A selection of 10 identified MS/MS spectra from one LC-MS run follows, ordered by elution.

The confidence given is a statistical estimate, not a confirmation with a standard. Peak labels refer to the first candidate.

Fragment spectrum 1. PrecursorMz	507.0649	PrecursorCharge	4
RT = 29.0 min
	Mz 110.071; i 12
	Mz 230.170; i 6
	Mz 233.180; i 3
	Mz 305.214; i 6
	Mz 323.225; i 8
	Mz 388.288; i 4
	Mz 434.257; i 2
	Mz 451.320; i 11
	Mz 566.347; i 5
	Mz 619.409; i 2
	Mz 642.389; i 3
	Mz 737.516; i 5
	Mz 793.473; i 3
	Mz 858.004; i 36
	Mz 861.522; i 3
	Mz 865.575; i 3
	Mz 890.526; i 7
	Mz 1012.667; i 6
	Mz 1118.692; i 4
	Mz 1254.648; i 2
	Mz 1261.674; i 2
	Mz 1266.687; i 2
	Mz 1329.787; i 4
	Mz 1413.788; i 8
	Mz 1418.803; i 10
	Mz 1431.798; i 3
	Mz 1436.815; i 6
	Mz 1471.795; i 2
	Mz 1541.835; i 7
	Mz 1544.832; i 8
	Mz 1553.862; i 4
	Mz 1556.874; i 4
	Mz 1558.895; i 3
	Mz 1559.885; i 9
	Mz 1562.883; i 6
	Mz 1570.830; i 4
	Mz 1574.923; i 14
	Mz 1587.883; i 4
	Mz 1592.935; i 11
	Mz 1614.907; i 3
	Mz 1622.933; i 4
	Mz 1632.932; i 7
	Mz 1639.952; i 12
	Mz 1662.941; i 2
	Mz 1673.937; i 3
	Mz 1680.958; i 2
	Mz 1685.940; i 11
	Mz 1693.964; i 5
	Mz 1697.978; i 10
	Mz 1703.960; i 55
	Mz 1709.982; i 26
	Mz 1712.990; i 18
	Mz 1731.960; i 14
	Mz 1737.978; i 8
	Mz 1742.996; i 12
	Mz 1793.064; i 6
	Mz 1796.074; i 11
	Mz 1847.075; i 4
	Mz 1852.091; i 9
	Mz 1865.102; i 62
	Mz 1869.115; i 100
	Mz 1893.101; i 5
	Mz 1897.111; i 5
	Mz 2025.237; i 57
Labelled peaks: y1 +K(tmtpro) 451.320; y2 +D 566.347; y5 +GGL 793.473; y6 +P 890.526; b1 +(tmtpro)-K(tmtpro) 737.516; b2 +Q 865.575; b9 1574.923; b4-NH3 1118.692; b7-NH3 1329.787; precursor 2025.237; cleaved tag 305.214
Possible peptides:
1. (tmtpro)-K(tmtpro)QNRPGGLDK(tmtpro) 90%
Species: Rattus norvegicus | Order taken from the database: N3-R4, G6-L8

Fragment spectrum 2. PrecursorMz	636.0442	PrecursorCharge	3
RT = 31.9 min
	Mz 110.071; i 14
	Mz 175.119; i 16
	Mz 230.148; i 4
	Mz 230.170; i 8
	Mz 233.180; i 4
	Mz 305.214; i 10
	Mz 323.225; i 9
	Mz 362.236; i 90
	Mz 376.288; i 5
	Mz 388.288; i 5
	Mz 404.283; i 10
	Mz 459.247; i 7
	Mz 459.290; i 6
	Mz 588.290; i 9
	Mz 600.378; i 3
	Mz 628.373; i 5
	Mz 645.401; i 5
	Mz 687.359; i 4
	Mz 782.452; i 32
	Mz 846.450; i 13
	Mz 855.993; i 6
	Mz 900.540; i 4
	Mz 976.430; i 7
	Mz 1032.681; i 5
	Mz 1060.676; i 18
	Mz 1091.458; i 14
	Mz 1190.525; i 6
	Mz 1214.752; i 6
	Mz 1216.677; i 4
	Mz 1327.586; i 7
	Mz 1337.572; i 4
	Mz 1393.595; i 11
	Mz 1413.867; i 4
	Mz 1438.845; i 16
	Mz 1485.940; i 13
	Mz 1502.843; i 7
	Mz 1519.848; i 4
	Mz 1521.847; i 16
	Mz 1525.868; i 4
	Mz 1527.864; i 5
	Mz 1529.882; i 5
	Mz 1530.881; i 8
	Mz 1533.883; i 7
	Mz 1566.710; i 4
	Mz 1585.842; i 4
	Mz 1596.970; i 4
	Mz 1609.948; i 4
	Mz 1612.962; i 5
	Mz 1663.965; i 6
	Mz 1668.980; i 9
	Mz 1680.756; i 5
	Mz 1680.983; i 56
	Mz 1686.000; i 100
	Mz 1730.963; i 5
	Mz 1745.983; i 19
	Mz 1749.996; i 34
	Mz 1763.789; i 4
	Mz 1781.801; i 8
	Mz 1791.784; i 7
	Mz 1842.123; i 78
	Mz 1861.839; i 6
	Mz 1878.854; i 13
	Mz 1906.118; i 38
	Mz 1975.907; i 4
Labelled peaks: y1 +R 175.119; y8 846.450; y11 +SHK(tmtpro) 1502.843; b1 +(tmtpro)-V 404.283; b3 +SH 628.373; b4 +K(tmtpro) 1060.676; y8-CH4SO 782.452; y9-CH4SO 1214.752; y11-CH4SO 1438.845; b10-CH4SO 1596.970; a1 376.288; a3 600.378; a4 1032.681; precursor 1906.118; H immonium 110.071; cleaved tag 305.214
Possible peptides:
1. (tmtpro)-VSHK(tmtpro)PSGLVM(ox)AR 90%
Species: Rattus norvegicus | Order taken from the database: S2-H3, P5-A11

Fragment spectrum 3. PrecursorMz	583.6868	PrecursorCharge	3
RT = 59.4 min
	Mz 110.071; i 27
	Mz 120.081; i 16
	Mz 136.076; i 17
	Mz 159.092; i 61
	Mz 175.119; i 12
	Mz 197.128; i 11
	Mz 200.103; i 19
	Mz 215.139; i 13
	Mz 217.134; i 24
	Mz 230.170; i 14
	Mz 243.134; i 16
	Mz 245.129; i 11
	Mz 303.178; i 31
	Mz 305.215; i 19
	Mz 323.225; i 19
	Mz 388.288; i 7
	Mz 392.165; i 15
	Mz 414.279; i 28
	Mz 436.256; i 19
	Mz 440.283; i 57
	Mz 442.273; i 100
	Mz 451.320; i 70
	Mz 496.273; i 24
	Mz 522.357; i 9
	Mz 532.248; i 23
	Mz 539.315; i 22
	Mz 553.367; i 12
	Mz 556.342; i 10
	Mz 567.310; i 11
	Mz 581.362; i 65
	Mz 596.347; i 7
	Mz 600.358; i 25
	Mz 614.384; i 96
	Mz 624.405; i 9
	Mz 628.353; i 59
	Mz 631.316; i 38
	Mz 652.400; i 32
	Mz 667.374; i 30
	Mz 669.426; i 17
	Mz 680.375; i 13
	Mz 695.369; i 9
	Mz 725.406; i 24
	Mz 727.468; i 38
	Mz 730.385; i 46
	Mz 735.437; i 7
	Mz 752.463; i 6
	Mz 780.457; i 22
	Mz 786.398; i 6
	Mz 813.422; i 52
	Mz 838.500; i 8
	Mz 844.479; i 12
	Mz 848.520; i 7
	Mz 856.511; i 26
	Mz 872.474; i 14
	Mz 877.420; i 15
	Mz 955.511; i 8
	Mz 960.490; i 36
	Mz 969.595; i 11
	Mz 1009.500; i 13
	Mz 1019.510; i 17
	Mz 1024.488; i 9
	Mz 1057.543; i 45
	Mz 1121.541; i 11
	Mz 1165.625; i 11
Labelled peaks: y1 +K(tmtpro) 451.320; y2 +Y 614.384; y3 +I 727.468; y4 +E 856.511; y5 +L 969.595; b2 +(tmtpro)-LY 581.362; b3 +A 652.400; b4 +Q 780.457; y4-H2O 838.500; a2 553.367; a3 624.405; a4 752.463; Y immonium 136.076; cleaved tag 305.215
Possible peptides:
1. (tmtpro)-LYAQLEIYK(tmtpro) 99%
Order taken from the database: L1-Y2

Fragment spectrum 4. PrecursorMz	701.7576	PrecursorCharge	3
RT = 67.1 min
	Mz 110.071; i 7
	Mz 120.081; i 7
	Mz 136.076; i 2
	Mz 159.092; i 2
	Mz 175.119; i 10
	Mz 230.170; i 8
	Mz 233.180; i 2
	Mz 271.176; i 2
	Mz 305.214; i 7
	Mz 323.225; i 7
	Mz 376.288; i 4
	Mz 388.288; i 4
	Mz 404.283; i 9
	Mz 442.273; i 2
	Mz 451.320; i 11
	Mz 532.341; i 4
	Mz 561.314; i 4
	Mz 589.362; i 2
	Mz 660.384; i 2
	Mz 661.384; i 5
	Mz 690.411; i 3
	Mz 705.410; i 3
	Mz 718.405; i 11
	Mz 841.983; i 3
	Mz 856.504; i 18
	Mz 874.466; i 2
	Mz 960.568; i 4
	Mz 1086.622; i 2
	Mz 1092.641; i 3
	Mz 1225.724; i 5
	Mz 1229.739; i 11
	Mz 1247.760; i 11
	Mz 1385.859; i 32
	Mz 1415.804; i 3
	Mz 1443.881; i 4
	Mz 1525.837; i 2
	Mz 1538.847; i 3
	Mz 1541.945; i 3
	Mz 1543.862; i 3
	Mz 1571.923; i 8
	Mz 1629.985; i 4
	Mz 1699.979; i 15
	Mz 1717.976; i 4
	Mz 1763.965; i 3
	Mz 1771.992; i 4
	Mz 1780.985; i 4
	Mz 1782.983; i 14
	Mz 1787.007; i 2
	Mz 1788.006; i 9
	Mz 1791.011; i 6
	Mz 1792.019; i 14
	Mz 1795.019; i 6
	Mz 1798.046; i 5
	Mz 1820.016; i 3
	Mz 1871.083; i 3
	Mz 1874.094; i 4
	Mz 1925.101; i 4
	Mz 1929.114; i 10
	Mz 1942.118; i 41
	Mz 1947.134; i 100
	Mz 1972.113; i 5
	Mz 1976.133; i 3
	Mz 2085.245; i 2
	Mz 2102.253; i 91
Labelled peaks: y1 +R 175.119; y4 +SWL 561.314; y5 +V 660.384; y7 +PV 856.504; y9 +PK(tmtpro) 1385.859; y11 +GE 1571.923; y12 +Q 1699.979; b1 +(tmtpro)-V 404.283; b2 +Q 532.341; b3 +G 589.362; b4 +E 718.405; b6 +PK(tmtpro) 1247.760; b8 +PV 1443.881; b10 +VS 1629.985; y2-NH3 271.176; y12-NH3(2+) 841.983; b6-H2O 1229.739; b11-H2O 1798.046; a1 376.288; a4 690.411; W immonium 159.092; cleaved tag 305.214
Possible peptides:
1. (tmtpro)-VQGEPK(tmtpro)PVVSWLR 99%
Species: Rattus norvegicus | Order taken from the database: P5-K6, P7-V8, W11-L12

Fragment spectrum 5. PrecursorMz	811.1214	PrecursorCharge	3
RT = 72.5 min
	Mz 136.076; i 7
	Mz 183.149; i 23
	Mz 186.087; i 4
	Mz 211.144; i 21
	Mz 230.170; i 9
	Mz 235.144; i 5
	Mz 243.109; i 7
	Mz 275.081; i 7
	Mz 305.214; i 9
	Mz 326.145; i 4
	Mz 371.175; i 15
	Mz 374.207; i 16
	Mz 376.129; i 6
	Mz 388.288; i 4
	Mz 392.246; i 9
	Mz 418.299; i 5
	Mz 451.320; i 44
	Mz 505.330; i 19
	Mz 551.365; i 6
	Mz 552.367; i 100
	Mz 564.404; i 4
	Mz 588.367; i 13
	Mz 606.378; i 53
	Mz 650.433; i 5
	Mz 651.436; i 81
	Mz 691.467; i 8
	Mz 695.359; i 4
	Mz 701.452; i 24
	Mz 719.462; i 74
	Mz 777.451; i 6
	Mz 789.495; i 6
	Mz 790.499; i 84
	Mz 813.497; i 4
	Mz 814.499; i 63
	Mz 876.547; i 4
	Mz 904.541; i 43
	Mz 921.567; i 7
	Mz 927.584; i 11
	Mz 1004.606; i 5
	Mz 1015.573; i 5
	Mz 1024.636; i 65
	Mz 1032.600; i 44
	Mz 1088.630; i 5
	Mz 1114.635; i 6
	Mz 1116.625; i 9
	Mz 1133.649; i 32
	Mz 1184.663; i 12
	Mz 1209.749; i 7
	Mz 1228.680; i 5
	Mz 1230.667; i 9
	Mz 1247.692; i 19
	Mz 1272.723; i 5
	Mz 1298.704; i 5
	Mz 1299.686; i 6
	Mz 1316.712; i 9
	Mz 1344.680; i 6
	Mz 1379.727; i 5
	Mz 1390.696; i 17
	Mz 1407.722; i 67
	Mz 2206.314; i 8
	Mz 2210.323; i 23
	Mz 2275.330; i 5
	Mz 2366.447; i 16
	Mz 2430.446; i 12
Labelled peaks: y1 +K(tmtpro) 451.320; y2 +T 552.367; y3 +V 651.436; y4 +Y 814.499; y5 +L 927.584; y6 +P 1024.636; y7 +C(cam) 1184.663; y8 +N 1298.704; b1 +(tmtpro)-S 392.246; b2 +I 505.330; b3 +T 606.378; b4 +I 719.462; b5 +A 790.499; b6 +N 904.541; b7 +Q 1032.600; b8 +T 1133.649; b9 +N 1247.692; b10 +C(cam) 1407.722; b3-H2O 588.367; b4-H2O 701.452; b7-NH3 1015.573; b8-NH3 1116.625; b9-NH3 1230.667; b10-NH3 1390.696; a4 691.467; a6 876.547; a7 1004.606; a10 1379.727; internal-PL-CO 183.149; internal-AN 186.087; internal-PL 211.144; internal-NQ 243.109; internal-NC(cam) 275.081; internal-C(cam)PL 371.175; internal-PLY 374.207; internal-TNC(cam) 376.129; Y immonium 136.076; cleaved tag 305.214
Possible peptides:
1. (tmtpro)-SITIANQTNC(cam)PLYVTK(tmtpro) 99%
Species: Rattus norvegicus | Order taken from the database: none

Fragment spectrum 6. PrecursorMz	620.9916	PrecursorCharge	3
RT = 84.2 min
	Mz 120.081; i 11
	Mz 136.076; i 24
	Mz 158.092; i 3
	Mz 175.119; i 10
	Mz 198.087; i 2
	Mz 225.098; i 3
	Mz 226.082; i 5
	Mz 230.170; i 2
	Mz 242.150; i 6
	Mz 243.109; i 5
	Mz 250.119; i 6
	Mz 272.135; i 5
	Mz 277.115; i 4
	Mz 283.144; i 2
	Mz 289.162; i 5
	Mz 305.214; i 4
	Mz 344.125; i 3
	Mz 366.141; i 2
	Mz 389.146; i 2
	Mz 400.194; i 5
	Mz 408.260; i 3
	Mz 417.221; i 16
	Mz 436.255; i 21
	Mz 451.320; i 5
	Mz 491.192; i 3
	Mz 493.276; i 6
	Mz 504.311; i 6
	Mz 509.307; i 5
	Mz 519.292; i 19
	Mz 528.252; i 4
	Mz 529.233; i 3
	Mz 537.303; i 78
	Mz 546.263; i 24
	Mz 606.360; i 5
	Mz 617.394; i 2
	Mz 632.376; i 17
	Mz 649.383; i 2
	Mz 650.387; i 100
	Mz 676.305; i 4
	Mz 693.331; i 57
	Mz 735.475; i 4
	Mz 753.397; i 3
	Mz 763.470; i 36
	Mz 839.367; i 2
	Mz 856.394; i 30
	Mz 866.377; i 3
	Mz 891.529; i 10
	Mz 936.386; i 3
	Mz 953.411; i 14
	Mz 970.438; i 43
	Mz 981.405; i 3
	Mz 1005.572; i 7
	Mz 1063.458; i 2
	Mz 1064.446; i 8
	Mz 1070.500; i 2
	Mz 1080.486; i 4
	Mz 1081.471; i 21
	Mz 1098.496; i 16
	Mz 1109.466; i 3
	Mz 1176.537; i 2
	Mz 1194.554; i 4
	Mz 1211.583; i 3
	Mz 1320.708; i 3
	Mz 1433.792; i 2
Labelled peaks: y1 +R 175.119; y2 +N 289.162; y3 +Q 417.221; y4 +E 546.263; y5 +F 693.331; y6 +Y 856.394; y7 +N 970.438; y8 +Q 1098.496; y9 +L 1211.583; b1 +(tmtpro)-M 436.255; b2 +T 537.303; b3 +I 650.387; b4 +L 763.470; b5 +Q 891.529; b6 +N 1005.572; y1-NH3 158.092; y2-NH3 272.135; y3-NH3 400.194; y4-H2O 528.252; y4-NH3 529.233; y5-NH3 676.305; y6-NH3 839.367; y7-NH3 953.411; y8-H2O 1080.486; y8-NH3 1081.471; y9-NH3 1194.554; b2-H2O 519.292; b3-H2O 632.376; a1 408.260; a2 509.307; a4 735.475; internal-LQ 242.150; internal-QN 243.109; F immonium 120.081; Y immonium 136.076; cleaved tag 305.214
Possible peptides:
1. (tmtpro)-MTILQNYFEQNR 99%
Species: Rattus norvegicus | Order taken from the database: none

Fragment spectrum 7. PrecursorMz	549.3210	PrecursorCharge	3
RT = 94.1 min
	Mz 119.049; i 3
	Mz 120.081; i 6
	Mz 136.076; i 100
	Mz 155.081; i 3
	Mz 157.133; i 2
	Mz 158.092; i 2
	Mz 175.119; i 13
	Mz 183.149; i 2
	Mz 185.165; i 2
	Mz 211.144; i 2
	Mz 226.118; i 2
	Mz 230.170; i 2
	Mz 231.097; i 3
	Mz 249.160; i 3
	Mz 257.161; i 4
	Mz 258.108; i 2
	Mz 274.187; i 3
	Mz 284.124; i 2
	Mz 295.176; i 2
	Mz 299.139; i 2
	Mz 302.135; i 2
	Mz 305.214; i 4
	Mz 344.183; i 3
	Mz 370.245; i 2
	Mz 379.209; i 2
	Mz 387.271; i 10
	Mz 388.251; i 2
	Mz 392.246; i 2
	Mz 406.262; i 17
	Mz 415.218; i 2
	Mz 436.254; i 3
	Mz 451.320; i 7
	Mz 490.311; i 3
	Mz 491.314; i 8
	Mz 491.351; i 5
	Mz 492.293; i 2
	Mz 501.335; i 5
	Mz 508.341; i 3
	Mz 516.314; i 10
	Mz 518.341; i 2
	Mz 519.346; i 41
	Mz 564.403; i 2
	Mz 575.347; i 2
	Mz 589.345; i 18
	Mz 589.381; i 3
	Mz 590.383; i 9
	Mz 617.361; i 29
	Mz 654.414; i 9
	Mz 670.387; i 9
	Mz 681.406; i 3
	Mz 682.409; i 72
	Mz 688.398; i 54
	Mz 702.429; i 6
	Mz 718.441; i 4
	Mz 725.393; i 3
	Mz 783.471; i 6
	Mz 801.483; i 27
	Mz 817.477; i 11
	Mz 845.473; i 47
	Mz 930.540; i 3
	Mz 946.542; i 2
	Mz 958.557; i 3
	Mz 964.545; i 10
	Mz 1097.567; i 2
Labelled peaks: y1 +R 175.119; y2 +V 274.187; y3 +L 387.271; y4 +E 516.314; y5 +T 617.361; y6 +A 688.398; y7 +L 801.483; y8 +Y 964.545; b1 +(tmtpro)-T 406.262; b2 +I 519.346; b3 +Y 682.409; b4 +Y 845.473; b5 +L 958.557; y1-NH3 158.092; y2-NH3 257.161; y3-NH3 370.245; y6-H2O 670.387; y7-H2O 783.471; y8-H2O 946.542; b2-H2O 501.335; a2 491.351; a3 654.414; a4 817.477; internal-TE 231.097; internal-ATE-H2O 284.124; internal-ATE 302.135; internal-TEL 344.183; internal-LATE 415.218; Y immonium 136.076; cleaved tag 305.214
Possible peptides:
1. (tmtpro)-TIYYLATELVR 99%
Order taken from the database: none

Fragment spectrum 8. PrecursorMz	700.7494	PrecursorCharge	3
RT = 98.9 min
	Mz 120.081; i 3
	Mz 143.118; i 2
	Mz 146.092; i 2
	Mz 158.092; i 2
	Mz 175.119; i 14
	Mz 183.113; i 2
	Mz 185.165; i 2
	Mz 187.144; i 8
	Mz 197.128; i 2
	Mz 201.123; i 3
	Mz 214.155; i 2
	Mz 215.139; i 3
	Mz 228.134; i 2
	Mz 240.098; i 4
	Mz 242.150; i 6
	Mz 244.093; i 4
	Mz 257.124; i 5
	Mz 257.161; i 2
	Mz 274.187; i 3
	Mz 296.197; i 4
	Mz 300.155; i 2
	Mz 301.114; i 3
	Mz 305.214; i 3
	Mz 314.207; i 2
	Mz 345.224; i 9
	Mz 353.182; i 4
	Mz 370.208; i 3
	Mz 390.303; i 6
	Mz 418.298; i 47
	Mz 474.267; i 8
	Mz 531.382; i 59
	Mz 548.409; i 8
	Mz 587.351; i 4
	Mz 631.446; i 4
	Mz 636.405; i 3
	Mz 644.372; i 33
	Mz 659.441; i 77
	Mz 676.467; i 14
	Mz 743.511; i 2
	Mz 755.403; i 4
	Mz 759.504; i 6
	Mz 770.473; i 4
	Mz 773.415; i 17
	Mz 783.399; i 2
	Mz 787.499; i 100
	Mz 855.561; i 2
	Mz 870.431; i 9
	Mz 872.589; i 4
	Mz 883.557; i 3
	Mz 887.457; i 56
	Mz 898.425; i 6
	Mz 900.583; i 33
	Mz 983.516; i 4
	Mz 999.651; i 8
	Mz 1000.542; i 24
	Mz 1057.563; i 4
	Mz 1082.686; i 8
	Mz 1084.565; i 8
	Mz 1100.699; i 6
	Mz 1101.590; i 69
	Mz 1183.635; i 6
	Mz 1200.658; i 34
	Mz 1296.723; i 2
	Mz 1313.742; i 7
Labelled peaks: y1 +R 175.119; y2 +V 274.187; y3 +A 345.224; y4 +E 474.267; y5 +I 587.351; y6 +G 644.372; y7 +E 773.415; y8 +N 887.457; y9 +L 1000.542; y10 +T 1101.590; y11 +V 1200.658; y12 +L 1313.742; b1 +(tmtpro)-I 418.298; b2 +L 531.382; b3 +Q 659.441; b4 +Q 787.499; b5 +L 900.583; b6 +V 999.651; b7 +T 1100.699; y1-NH3 158.092; y2-NH3 257.161; y7-H2O 755.403; y8-NH3 870.431; y9-NH3 983.516; y10-NH3 1084.565; y11-NH3 1183.635; y12-NH3 1296.723; b4-NH3 770.473; b5-NH3 883.557; b7-H2O 1082.686; a1 390.303; a3 631.446; a4 759.504; a5 872.589; internal-VT-H2O 183.113; internal-TL-CO 187.144; internal-TL-H2O 197.128; internal-VT 201.123; internal-LQ-CO 214.155; internal-TL 215.139; internal-LN 228.134; internal-LQ 242.150; internal-NE 244.093; internal-QQ 257.124; internal-LVT-H2O 296.197; internal-EGI 300.155; internal-NEG 301.114; internal-LVT 314.207; internal-LQQ 370.208; cleaved tag 305.214
Possible peptides:
1. (tmtpro)-ILQQLVTLNEGIEAVR 99%
Species: Rattus norvegicus | Order taken from the database: none

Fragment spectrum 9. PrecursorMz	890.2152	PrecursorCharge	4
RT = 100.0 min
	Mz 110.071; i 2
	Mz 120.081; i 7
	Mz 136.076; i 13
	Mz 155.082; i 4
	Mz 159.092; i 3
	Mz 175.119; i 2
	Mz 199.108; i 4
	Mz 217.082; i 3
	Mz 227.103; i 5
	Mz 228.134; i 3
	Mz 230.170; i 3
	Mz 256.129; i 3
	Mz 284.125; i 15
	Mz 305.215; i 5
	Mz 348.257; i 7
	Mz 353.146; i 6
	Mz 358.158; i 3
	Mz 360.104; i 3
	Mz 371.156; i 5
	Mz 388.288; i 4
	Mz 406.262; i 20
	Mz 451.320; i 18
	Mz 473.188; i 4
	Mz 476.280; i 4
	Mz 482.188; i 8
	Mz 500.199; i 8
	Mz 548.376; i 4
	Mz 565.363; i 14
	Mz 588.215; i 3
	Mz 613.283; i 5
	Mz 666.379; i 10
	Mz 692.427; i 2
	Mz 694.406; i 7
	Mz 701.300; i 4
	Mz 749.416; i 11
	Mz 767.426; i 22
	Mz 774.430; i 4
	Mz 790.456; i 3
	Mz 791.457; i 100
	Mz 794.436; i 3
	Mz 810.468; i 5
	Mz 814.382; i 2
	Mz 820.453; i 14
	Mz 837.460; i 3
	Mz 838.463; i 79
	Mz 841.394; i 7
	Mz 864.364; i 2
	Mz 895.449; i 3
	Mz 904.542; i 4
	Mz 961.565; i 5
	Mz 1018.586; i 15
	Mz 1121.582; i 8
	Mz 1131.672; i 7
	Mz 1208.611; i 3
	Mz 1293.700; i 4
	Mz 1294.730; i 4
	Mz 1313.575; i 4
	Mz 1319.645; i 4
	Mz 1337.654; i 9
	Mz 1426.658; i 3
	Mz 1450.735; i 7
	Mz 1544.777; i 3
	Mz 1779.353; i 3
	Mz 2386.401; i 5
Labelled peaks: y1 +K(tmtpro) 451.320; y2 +N 565.363; y3 +E 694.406; y4 +P 791.457; y5 +L 904.542; y6 +G 961.565; y7 +G 1018.586; y8 +L 1131.672; y9 +Y 1294.730; b1 +(tmtpro)-T 406.262; b3 +PY 666.379; b4 +T 767.426; b5 +A 838.463; b8 +PGE 1121.582; b9 +S 1208.611; b10 +E 1337.654; b11 +I 1450.735; y4-NH3 774.430; b4-H2O 749.416; b5-H2O 820.453; b10-H2O 1319.645; a5 810.468; internal-PG 155.082; internal-PE-CO 199.108; internal-ES 217.082; internal-PE 227.103; internal-LGG 228.134; internal-PGE 284.125; internal-DEL 358.158; internal-DDE 360.104; internal-PGES 371.156; internal-LDDE 473.188; internal-PGESE 500.199; internal-PGESEI 613.283; Y immonium 136.076; cleaved tag 305.215
Possible peptides:
1. (tmtpro)-TPYTAPGESEILDLDDELYLGGLPENK(tmtpro) 99%
Order taken from the database: P2-Y3, P6-E8, L12-L18

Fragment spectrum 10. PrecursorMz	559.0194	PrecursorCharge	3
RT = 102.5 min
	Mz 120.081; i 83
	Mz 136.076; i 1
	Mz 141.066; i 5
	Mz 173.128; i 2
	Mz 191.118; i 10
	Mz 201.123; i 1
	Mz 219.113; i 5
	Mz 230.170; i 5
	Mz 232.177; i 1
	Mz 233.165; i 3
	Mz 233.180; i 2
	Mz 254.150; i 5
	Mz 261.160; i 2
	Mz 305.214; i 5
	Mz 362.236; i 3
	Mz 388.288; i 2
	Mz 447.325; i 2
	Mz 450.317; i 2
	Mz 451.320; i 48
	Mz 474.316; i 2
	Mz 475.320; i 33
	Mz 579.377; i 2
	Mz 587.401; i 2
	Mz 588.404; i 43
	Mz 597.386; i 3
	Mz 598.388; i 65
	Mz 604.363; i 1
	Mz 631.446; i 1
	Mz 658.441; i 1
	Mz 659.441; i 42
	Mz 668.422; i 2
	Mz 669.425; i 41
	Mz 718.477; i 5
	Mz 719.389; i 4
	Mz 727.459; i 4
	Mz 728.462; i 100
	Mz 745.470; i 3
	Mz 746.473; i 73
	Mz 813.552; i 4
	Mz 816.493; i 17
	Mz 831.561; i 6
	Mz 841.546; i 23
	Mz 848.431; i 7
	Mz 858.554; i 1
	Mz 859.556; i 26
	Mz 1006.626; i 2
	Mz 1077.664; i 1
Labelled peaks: y1 +K(tmtpro) 451.320; y2 +F 598.388; y3 +A 669.425; y4 +F 816.493; b1 +(tmtpro)-G 362.236; b2 +L 475.320; b3 +L 588.404; b4 +A 659.441; b5 +S 746.473; b6 +L 859.556; b7 +F 1006.626; b8 +A 1077.664; b5-H2O 728.462; b6-H2O 841.546; a2 447.325; a4 631.446; a5 718.477; a6 831.561; internal-SL-CO 173.128; internal-FA-CO 191.118; internal-SL 201.123; internal-FA 219.113; internal-LF-CO 233.165; internal-LF 261.160; F immonium 120.081; cleaved tag 305.214
Possible peptides:
1. (tmtpro)-GLLASLFAFK(tmtpro) 99%
Species: Rattus norvegicus | Order taken from the database: none

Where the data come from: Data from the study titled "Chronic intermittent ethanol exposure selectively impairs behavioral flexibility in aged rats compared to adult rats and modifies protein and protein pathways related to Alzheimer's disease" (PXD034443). The sample analysed here came from Rattus norvegicus. Sample conditions: material: hippocampus; time: young adult (8 weeks old at start); tmt mix: ethanol gavage and water gavage rats; fraction: 15. Digestion was done with trypsin. Measurements were performed with Q Exactive HF as the instrument.